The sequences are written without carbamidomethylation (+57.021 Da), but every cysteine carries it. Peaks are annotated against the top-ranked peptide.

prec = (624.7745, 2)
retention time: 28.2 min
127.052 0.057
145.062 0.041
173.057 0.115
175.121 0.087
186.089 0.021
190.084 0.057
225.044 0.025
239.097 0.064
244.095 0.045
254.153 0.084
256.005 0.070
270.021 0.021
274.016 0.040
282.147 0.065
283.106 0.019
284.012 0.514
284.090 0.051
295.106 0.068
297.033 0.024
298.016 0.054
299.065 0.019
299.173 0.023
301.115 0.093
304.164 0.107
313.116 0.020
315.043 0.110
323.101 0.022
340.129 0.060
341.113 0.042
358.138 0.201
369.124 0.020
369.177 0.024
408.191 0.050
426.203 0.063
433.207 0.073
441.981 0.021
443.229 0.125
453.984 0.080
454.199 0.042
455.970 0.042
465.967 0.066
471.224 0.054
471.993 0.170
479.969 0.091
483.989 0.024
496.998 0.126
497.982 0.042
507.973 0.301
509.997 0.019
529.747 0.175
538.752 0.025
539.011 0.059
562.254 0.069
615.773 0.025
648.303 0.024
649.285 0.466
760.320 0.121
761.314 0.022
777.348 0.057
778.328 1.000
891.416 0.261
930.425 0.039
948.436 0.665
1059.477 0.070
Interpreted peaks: 175.121 y1 +R | 304.164 y2 +E | 433.207 y3 +E | 562.254 y4 +Q(+0.98) | 649.285 y5 +S | 778.328 y6 +E | 891.416 y7 +I | 948.436 y8 +G | 538.752 y9²⁺ +Q | 173.057 b2 +GD | 301.115 b3 +Q | 358.138 b4 +G | 471.224 b5 +I | 760.320 y6-H2O | 930.425 y8-H2O | 1059.477 y9-NH3 | 529.747 y9-H2O²⁺ | 283.106 b3-H2O | 284.090 b3-NH3 | 340.129 b4-H2O | 341.113 b4-NH3 | 454.199 b5-NH3 | 145.062 a2 | 443.229 a5 | 615.773 precursor-H2O²⁺ | 186.089 int. QG | 244.095 int. DQ | 299.173 int. QGI
Likeliest peptide: GDQGIESQ(+0.98)EER 0.99
Explained intensity: 61%
Measured neutral mass: 1247.534 Da

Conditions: Taxonomy: Homo sapiens. Protease: trypsin. How were the ions fragmented? By HCD.